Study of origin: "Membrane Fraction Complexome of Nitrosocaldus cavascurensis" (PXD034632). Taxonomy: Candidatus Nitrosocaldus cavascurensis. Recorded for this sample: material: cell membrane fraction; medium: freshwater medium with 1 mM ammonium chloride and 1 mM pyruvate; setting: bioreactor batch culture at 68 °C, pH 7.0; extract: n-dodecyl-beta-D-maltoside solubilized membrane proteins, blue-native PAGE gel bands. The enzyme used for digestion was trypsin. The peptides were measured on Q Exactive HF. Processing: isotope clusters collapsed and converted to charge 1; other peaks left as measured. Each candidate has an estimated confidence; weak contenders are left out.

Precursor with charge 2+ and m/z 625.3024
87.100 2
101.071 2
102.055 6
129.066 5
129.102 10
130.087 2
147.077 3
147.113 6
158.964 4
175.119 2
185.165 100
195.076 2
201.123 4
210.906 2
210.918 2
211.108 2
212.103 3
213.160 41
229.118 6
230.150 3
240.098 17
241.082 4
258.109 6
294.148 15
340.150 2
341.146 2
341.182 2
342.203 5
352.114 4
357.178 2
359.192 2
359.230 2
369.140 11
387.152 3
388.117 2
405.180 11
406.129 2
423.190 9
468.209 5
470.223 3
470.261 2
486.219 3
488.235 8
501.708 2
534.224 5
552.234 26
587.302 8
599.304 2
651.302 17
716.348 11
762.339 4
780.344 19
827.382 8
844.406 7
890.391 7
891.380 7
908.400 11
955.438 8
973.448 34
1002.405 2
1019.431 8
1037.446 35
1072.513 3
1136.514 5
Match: LVEQEVEEM[Oxidation]K, 99%
Modified residues: oxidation on M9 | Chemical formula: C52H88N12O21S | Calculated mass: 1248.5908 Da | Explained intensity: 88% | Protein: Uncharacterized protein (NCAV_0976, A0A2K5AR74) | Protein positions: 10-19 | Taxon: Candidatus Nitrosocaldus | Residues whose order the peaks leave open: none
Fragment annotation:
87.100 2 unassigned
101.071 2 imm. Q
102.055 6 imm. E
129.066 5 unassigned
129.102 10 y1-H2O+
130.087 2 y1-NH3+
147.077 3 unassigned
147.113 6 y1+
158.964 4 unassigned
175.119 2 unassigned
185.165 100 a2+
195.076 2 unassigned
201.123 4 internal VE-CO
210.906 2 unassigned
210.918 2 unassigned
211.108 2 internal VE-H2O
212.103 3 unassigned
213.160 41 b2+
229.118 6 internal VE
230.150 3 y2-CH4SO+
240.098 17 internal EQ-H2O
241.082 4 unassigned
258.109 6 internal EQ
294.148 15 y2+
340.150 2 unassigned
341.146 2 unassigned
341.182 2 unassigned
342.203 5 b3+
352.114 4 unassigned
357.178 2 internal VEQ
359.192 2 y3-CH4SO+
359.230 2 unassigned
369.140 11 internal EQE-H2O
387.152 3 internal EQE
388.117 2 internal EEM[Oxidation]-H2O
405.180 11 y3-H2O+
406.129 2 internal EEM[Oxidation]
423.190 9 y3+
468.209 5 unassigned
470.223 3 unassigned
470.261 2 b4+
486.219 3 internal VEQE
488.235 8 y4-CH4SO+
501.708 2 unassigned
534.224 5 y4-H2O+
552.234 26 y4+
587.302 8 y5-CH4SO+
599.304 2 b5+
651.302 17 y5+
716.348 11 y6-CH4SO+
762.339 4 y6-H2O+
780.344 19 y6+
827.382 8 unassigned
844.406 7 y7-CH4SO+
890.391 7 y7-H2O+
891.380 7 y7-NH3+
908.400 11 y7+
955.438 8 unassigned
973.448 34 y8-CH4SO+
1002.405 2 unassigned
1019.431 8 y8-H2O+
1037.446 35 y8+
1072.513 3 y9-CH4SO+
1136.514 5 y9+